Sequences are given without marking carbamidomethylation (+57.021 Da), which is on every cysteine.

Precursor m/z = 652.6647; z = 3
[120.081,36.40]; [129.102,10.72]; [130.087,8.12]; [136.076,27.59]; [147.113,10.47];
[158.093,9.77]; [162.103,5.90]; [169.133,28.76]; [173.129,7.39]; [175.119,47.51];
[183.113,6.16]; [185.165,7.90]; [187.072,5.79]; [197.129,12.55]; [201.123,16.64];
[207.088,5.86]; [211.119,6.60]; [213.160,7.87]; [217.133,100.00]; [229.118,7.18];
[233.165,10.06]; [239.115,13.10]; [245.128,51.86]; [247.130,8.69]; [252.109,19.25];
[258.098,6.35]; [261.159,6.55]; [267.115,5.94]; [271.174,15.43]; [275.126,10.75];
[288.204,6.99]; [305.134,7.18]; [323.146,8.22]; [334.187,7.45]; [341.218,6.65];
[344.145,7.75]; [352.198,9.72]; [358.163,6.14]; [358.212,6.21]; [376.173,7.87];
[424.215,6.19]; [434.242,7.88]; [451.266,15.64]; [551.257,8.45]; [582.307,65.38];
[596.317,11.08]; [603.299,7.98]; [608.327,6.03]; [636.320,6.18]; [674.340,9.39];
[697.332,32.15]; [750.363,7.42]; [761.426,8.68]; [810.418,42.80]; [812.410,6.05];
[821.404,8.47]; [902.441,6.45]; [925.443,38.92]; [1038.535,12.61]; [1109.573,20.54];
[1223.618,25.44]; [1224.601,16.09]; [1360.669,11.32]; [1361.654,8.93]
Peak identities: imm. F = 120.08, imm. Y = 136.08, y1-NH3 = 158.09, y1 = 175.12, internal-LD-CO = 201.12, internal-TH-CO = 211.12, a2 = 217.13, internal-LD = 229.12, internal-FI-CO = 233.17, internal-TH = 239.12, b2 = 245.13, internal-HH-CO = 247.13, internal-HN = 252.11, internal-FI = 261.16, y2-NH3 = 271.17, internal-HH = 275.13, y2 = 288.20, internal-HNA = 323.15, internal-ITH-H2O = 334.19, internal-DID = 344.15, internal-ITH = 352.20, internal-THH-H2O = 358.16, b3 = 358.21, internal-THH = 376.17, b7^2 = 424.22, y3-NH3 = 434.24, y3 = 451.27, y4 = 582.31, b5 = 596.32, y10-H2O^2 = 603.30, y5 = 697.33, y6 = 810.42, y7 = 925.44, y8 = 1038.54, y9 = 1109.57, y10 = 1223.62, y11 = 1360.67
Ranking: {"PFITHHNALDIDMYLR": "99%"}
Chemical formula: C89H134N24O24S
Precursor error: -0.0 ppm
Intensity explained: 76%
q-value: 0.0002
Source protein: Lysine--tRNA ligase (lysS, B4F0M6)
Location: 221-236
Species: Proteus mirabilis
Stretches of unproven order: P1-F2, T4-H5

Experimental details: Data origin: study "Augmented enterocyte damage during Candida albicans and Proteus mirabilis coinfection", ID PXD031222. Species in the dataset: Candida albicans and Proteus mirabilis HI4320. Experimental condition: strain: HI4320; medium: KBM cell culture medium; treatment: none (unconditioned medium); time: 5 h. For digestion, trypsin was used. Instrument of acquisition: Q Exactive HF.